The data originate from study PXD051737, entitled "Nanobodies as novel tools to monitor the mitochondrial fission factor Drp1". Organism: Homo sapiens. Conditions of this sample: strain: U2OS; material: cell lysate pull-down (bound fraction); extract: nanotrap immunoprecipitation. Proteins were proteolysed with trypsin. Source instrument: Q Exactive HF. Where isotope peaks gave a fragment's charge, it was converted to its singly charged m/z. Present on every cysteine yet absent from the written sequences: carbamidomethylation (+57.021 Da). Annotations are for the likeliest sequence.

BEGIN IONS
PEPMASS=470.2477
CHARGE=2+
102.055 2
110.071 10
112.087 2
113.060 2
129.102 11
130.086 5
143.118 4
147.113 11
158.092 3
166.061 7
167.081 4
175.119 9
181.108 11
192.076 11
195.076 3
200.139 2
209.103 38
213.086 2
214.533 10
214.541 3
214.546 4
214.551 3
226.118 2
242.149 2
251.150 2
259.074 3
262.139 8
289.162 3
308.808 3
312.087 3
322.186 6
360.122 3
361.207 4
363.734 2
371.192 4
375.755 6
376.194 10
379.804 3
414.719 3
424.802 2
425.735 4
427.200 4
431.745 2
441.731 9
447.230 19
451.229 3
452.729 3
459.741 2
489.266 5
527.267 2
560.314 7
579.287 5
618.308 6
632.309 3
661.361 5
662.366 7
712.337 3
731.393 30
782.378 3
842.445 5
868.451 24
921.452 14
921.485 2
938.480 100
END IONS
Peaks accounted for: E immonium at 102.055, H immonium at 110.071, y1-H2O at 129.102, y1-NH3 at 130.086, y1 at 147.113, a2 at 181.108, b2 at 209.103, b4^2 at 226.118, y2 at 262.139, b3 at 322.186, y3 at 361.207, internal LEQ at 371.192, b4 at 451.229, y4 at 489.266, b5 at 579.287, y5 at 618.308, y6 at 731.393, y7 at 868.451
Interpretation: AHLEQVDK
Match confidence: high
Competing matches: nothing close
Mods: none; Molecular formula: C40H66N12O14; Mass error: -1.4 ppm; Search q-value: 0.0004; From protein: RING finger protein unkempt homolog (UNK, Q9C0B0); Protein positions: 752-759; Organism: Homo sapiens; Order taken from the database: none